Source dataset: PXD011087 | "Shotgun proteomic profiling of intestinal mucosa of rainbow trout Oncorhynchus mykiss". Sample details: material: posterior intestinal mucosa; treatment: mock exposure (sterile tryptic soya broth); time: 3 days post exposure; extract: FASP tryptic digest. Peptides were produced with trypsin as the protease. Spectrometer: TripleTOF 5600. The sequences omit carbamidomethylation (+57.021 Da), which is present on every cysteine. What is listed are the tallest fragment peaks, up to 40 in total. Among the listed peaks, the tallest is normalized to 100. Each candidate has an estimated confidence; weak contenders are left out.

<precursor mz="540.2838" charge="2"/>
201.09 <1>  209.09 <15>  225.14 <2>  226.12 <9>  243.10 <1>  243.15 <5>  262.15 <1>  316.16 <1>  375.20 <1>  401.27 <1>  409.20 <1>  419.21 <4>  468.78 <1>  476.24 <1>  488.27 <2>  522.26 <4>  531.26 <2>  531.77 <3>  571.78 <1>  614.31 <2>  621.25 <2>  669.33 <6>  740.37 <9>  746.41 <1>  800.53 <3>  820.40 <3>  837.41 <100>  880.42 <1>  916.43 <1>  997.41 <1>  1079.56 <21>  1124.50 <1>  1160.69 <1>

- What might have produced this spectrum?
  NKPAFFAER
ID confidence: high, 99%

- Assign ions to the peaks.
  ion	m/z
b2-H2O	225.14
b2-NH3	226.12
b2	243.15
y3	375.20
y7 2+	419.21
y4	522.26
parent-NH3 2+	531.77
y5	669.33
y6	740.37
y7-NH3	820.40
y7	837.41
parent	1079.56

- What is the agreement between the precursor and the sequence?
  With a calculated m/z of 540.2853, the error comes to -2.7 ppm.

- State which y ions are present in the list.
  y3, y4, y5, y6 and y7.

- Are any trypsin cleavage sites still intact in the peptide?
  No site was missed.

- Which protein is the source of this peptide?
  Annexin (A0A8C7S008), residues 315 to 323 (not unique: other genes encoding it, 3).